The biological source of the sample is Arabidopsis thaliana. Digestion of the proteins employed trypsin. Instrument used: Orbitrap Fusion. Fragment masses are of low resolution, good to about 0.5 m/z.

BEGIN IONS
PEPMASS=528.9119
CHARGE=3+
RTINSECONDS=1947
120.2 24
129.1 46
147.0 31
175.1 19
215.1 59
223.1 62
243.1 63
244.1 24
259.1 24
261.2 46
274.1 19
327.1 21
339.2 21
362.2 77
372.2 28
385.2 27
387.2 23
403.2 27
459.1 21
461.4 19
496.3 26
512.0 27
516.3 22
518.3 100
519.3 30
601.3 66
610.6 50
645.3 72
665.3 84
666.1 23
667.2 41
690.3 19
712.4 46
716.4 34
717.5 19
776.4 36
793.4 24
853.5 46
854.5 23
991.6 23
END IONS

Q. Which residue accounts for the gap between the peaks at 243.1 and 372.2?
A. Spacing 129.1 -> glutamate (E), residue mass 129.0.

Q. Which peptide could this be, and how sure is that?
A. IEESADFQM[+15.9949]GVTNK
Assignment confidence: confident, 99%

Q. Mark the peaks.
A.
mz,ion
120.2,immonium F
129.1,y1-H2O
147.0,y1
215.1,a2
243.1,b2
261.2,y2
362.2,y3
372.2,b3
459.1,b4
461.4,y4
518.3,y5
519.3,y5 13C
645.3,b6
665.3,y6
793.4,y7